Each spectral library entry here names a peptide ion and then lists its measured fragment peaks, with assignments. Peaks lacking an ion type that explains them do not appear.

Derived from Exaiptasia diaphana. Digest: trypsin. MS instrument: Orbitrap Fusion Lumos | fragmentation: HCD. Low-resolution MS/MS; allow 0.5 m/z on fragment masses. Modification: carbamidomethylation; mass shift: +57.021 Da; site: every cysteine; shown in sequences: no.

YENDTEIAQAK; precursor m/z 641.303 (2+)
129.06 37 y1-H2O
147.07 21 y1
200.13 9 y2-H2O
218.04 17 y2
265.07 92 a2
293.10 51 b2
328.13 11 y3-H2O
346.15 18 y3
407.03 12 b3
417.25 34 y4
418.30 10 y4 isotope
530.20 32 y5
531.21 9 y5 isotope
632.43 26 precursor-H2O 2+
659.28 23 y6
760.28 33 y7
761.34 12 y7 isotope
875.31 35 y8
876.36 16 y8 isotope
971.41 9 y9-H2O
972.34 21 y9-NH3
973.35 11 y9-NH3 isotope
989.34 100 y9
990.33 41 y9 isotope
1100.35 9 y10-H2O
1118.37 22 y10 or b10-NH3
ID confidence: near certain, 99%